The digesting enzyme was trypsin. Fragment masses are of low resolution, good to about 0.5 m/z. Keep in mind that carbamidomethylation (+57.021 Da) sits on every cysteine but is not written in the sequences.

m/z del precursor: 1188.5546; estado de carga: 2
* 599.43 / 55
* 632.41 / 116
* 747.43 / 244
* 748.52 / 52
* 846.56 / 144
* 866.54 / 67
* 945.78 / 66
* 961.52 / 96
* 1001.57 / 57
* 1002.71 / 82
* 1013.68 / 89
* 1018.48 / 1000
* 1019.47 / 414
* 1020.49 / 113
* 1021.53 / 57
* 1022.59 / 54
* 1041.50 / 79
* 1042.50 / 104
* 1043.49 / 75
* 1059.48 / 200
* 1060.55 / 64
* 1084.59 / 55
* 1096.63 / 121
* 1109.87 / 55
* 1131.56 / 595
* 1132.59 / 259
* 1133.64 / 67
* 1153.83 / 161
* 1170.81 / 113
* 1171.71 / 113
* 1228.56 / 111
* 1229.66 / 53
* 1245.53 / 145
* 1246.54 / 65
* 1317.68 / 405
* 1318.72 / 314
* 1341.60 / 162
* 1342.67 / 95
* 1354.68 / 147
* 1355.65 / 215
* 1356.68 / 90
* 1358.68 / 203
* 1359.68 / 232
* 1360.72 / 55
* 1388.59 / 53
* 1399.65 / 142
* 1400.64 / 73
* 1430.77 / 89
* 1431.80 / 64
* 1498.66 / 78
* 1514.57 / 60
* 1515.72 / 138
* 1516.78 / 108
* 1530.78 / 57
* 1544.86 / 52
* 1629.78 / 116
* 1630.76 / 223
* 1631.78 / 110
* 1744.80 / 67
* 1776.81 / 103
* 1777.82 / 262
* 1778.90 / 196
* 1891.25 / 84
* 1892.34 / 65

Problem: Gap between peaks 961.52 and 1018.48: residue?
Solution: Gap of 56.96 observed, consistent with residue mass 57.02 for glycine (G).

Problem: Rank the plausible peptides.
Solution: ALGLDDSCNLWIGDVDTNEIR (confident)

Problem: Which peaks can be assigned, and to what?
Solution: y9 = 1018.48, y10 = 1131.56, y9 13C = 1019.47, y11 = 1317.68, y11 13C = 1318.72, y10 13C = 1132.59, y6 = 747.43, b12 = 1358.68, b10 = 1059.48, b12-NH3 = 1341.60, b11 = 1245.53, y7 = 846.56, y19(2+) = 1096.63, b15 = 1629.78, y5 = 632.41, b11-NH3 = 1228.56, b10-NH3 = 1042.50, y8 = 961.52, b12-NH3 13C = 1342.67, y12 = 1430.77, y17-H2O(2+) = 1002.71, b10-H2O = 1041.50, b10-NH3 13C = 1043.49, b16 = 1744.80, b11 13C = 1246.54, b10 13C = 1060.55, y12 13C = 1431.80, b14 = 1530.78, y9-NH3 = 1001.57, b11-NH3 13C = 1229.66, y6 13C = 748.52, y13 = 1544.86

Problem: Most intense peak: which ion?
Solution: The peak at m/z 1018.48 belongs to y9, i.e. the last 9 residues (GDVDTNEIR), charge 1+.

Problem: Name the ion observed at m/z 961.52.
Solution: m/z 961.52 is labelled y8, which refers to the last 8 residues (DVDTNEIR), charge 1+.

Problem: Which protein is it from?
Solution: Fringe glycosyltransferase (CGI_10008490, K1Q8D4), residues 678 to 698.

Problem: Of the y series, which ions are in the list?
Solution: y5, y6, y7, y8, y9, y10, y11, y12, y13 and y19.